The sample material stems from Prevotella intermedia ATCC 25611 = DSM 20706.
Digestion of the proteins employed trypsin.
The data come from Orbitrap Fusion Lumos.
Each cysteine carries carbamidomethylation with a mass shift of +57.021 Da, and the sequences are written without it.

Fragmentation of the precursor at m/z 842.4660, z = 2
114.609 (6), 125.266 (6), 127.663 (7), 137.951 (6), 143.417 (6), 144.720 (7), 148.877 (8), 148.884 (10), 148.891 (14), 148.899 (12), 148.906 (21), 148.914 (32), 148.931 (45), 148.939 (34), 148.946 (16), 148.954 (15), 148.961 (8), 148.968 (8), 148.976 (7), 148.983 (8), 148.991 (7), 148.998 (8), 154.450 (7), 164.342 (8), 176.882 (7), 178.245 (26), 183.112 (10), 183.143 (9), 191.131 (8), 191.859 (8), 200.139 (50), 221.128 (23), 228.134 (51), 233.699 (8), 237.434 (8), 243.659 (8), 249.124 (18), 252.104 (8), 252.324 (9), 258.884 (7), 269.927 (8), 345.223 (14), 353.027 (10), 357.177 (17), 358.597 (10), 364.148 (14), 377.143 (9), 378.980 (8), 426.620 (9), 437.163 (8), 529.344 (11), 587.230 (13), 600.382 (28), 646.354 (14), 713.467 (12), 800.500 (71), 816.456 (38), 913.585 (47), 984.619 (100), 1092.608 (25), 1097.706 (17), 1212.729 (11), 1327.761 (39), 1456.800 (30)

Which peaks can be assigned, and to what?
a2 at 200.139; b2 at 228.134; y3 at 345.223; b3 at 357.177; y5 at 529.344; b5 at 587.230; y6 at 600.382; y7 at 713.467; y8 at 800.500; y9 at 913.585; y10 at 984.619; y11 at 1097.706; y12 at 1212.729; y13 at 1327.761; y14 at 1456.800

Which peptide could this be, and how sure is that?
1. NLEDDIALSLAAIGIR: 0.99
Probable second peptide in the scan: TFDNIYIGINGGVATK (2+), giving b2 at 249.124; b3 at 364.148; y7 at 646.354; y9 at 816.456; y11 at 1092.608